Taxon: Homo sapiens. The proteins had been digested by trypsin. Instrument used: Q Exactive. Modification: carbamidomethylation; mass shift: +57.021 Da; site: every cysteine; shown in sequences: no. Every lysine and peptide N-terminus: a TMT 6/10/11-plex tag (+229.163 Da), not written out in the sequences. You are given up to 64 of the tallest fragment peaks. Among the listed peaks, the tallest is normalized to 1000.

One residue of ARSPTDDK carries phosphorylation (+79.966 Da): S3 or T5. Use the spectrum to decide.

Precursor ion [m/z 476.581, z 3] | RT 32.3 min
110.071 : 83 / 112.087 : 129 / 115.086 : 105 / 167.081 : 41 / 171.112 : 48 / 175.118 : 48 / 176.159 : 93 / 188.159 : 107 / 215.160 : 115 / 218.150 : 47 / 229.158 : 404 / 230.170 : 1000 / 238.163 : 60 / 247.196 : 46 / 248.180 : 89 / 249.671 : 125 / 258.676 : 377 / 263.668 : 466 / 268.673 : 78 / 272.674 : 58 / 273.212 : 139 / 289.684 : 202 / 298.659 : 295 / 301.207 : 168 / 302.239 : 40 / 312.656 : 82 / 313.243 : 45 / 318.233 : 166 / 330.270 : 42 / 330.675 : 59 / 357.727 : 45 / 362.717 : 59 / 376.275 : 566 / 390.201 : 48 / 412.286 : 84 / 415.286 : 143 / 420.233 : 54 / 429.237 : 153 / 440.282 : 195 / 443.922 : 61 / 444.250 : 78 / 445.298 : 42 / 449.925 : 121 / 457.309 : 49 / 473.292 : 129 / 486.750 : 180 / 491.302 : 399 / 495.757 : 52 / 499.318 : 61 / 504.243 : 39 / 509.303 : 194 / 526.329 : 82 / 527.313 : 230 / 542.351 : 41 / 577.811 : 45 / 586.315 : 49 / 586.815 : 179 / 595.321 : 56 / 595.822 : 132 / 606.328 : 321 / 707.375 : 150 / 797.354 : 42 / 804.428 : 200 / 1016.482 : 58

S3 fits b3++ at 312.656, y4 at 707.375 and y5 at 804.428; the alternative, T5, fails to. The modification is located at S3, i.e. ARS[Phospho]PTDDK.

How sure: 99%
Peak assignments:
y1	376.28
y2	491.30
y3	606.33
y4	707.38
y5	804.43
b1	301.21
b2	457.31
b2++	229.16
b3++	312.66
y2-H2O	473.29
b2-NH3	440.28
b3-H3PO4	526.33
b3-H3PO4++	263.67
b5-H3PO4++	362.72
b6-H3PO4++	420.23
a1	273.21
precursor-H3PO4+++	443.92
imm. R-NH3	112.09
whole tag	230.17